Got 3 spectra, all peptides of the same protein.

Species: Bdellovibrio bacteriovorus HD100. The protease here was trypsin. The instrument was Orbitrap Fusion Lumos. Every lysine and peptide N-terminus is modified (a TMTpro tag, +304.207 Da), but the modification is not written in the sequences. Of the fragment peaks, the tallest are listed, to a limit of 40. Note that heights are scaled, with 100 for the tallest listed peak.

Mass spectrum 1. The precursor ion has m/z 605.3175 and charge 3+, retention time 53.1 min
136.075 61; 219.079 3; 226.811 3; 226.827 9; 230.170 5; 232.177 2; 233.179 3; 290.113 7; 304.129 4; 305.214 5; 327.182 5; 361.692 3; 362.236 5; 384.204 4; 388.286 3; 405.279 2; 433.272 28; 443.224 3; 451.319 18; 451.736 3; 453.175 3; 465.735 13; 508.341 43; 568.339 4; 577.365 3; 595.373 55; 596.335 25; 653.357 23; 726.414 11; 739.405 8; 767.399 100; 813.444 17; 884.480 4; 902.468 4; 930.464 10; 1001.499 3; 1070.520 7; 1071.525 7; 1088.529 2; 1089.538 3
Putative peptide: GAYGNYASMSGK, probability 99%
Peak identities: 136.08 -> Y immonium, 219.08 -> SM internal, 305.21 -> cleaved tag, 362.24 -> b1, 405.28 -> a2, 433.27 -> b2, 451.32 -> y1, 508.34 -> y2, 568.34 -> a3, 577.37 -> y3-H2O, 595.37 -> y3, 596.34 -> b3, 653.36 -> b4, 726.41 -> y4, 739.41 -> a5, 767.40 -> b5, 813.44 -> y5, 884.48 -> y6, 902.47 -> a6, 930.46 -> b6, 1001.50 -> b7, 1070.52 -> b8-H2O, 1071.53 -> b8-H2O iso1, 1088.53 -> b8, 1089.54 -> b8 iso1

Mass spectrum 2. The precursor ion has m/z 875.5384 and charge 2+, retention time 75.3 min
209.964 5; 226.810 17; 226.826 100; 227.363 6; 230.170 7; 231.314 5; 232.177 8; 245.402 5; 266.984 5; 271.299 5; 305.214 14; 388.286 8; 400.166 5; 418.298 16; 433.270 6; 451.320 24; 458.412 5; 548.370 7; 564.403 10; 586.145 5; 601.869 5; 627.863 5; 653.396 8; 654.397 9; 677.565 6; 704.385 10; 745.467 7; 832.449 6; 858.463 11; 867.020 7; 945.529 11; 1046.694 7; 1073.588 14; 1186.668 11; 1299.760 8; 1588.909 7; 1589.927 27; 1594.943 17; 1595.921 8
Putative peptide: LNGDQLQILK, probability 99%
Peak identities: 305.21 -> cleaved tag, 418.30 -> b1, 451.32 -> y1, 564.40 -> y2, 704.39 -> b4, 832.45 -> b5, 867.02 -> prec-NH3^2, 945.53 -> b6, 1046.69 -> y6, 1073.59 -> b7, 1186.67 -> b8, 1299.76 -> b9

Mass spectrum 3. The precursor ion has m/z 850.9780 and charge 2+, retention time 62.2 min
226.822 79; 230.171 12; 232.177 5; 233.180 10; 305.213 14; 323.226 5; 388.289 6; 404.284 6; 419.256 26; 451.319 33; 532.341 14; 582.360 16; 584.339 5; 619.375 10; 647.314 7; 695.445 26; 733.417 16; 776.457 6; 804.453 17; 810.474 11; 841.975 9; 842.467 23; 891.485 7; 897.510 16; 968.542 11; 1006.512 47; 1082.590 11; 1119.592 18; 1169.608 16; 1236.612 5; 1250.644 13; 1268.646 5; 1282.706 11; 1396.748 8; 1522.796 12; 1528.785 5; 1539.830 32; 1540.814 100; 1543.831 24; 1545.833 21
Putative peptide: NLSNASDLMK, probability 99%
Peak identities: 305.21 -> cleaved tag, 419.26 -> b1, 451.32 -> y1, 532.34 -> b2, 582.36 -> y2, 619.38 -> b3, 695.45 -> y3, 733.42 -> b4, 776.46 -> a5, 804.45 -> b5, 810.47 -> y4, 841.98 -> prec-H2O^2, 842.47 -> prec-NH3^2, 891.49 -> b6, 897.51 -> y5, 968.54 -> y6, 1006.51 -> b7, 1082.59 -> y7, 1119.59 -> b8, 1169.61 -> y8, 1250.64 -> b9, 1282.71 -> y9

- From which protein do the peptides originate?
  Uncharacterized protein (Bd1160, Q6MNS7).

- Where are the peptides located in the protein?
  GAYGNYASMSGK (191-202), NLSNASDLMK (264-273), LNGDQLQILK (546-555).

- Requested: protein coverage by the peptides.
  Sequence coverage is 6% (32 of 561 residues).